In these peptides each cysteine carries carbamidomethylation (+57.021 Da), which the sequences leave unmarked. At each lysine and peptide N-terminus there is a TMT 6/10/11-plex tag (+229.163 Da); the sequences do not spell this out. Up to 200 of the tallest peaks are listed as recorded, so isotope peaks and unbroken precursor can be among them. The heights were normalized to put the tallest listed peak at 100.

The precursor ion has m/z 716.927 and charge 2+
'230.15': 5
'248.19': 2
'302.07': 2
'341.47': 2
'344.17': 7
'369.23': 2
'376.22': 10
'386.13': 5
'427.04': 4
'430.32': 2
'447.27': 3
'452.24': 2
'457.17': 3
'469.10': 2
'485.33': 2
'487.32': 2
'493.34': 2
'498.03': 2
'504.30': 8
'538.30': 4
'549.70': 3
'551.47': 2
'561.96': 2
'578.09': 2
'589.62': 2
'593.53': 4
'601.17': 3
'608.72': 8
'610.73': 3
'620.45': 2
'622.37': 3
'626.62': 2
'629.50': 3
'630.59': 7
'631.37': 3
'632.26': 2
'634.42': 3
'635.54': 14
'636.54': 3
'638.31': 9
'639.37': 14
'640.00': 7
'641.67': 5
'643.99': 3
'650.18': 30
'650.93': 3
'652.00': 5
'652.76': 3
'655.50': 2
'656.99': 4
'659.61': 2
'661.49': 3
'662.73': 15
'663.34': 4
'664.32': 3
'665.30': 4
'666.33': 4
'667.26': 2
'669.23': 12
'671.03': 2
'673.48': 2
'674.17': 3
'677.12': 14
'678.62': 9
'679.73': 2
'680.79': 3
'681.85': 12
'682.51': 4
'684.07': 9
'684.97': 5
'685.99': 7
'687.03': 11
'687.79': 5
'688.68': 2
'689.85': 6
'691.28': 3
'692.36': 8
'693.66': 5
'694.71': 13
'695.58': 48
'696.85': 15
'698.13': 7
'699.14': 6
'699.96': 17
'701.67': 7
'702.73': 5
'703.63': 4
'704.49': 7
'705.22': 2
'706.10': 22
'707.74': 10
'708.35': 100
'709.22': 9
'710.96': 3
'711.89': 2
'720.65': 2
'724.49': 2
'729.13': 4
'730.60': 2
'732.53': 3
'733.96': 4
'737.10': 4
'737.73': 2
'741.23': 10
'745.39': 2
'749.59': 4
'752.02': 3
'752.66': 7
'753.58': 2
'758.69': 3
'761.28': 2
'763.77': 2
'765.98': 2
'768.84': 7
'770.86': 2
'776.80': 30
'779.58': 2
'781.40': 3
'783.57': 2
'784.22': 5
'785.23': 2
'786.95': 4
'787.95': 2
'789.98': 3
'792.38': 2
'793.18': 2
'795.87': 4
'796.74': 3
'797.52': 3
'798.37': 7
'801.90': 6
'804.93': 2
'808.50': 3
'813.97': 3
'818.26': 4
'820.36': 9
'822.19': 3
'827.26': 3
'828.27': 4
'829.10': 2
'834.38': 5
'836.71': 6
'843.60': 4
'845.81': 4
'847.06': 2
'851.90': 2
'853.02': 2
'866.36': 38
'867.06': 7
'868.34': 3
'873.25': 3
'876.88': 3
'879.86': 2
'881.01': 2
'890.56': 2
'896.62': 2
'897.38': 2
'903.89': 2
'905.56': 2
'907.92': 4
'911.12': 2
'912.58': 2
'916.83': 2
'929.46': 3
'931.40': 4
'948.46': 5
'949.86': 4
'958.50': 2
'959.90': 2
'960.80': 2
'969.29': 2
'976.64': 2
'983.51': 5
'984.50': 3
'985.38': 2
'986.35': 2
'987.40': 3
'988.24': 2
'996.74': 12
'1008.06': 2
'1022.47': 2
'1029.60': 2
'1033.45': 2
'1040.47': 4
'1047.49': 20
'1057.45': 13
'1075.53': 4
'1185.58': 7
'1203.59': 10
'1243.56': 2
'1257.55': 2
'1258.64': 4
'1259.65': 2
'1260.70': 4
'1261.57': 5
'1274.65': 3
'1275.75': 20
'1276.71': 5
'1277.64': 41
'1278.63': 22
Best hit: RVQANMGAK
Assignment confidence: 0.99
Other possibilities: n/a
Modifications: only the fixed ones | Molecular formula: C55[13C]8H111N17[15N]2O16S | Bonds covered: 7 of 8 | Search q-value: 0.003 | Protein: Methylmalonate-semialdehyde/malonate-semialdehyde dehydrogenase [acylating], mitochondrial (ALDH6A1, Q02252) | Location: 279-287 | Neutral mass: 1431.839 Da | Order not shown by the fragments: A4-N5
Matched peaks:
y1 376.22
y2 447.27
y3 504.30
y4 635.54
y6 820.36
y7 948.46
y8 1047.49
b1 386.13
b5 798.37
b6 929.46
b8 1057.45
b4-H2O 666.33
b5-NH3 781.40
parent-H2O²⁺ 707.74
y4+i 636.54

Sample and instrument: Sample source (organism): Homo sapiens. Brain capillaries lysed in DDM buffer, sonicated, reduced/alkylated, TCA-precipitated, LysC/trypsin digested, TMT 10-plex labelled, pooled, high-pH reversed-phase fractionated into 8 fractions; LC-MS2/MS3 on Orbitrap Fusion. enzyme=trypsin. Instrument used: Orbitrap Fusion. Fragmentation used: CID. Expect fragment mass errors of up to 0.5 m/z.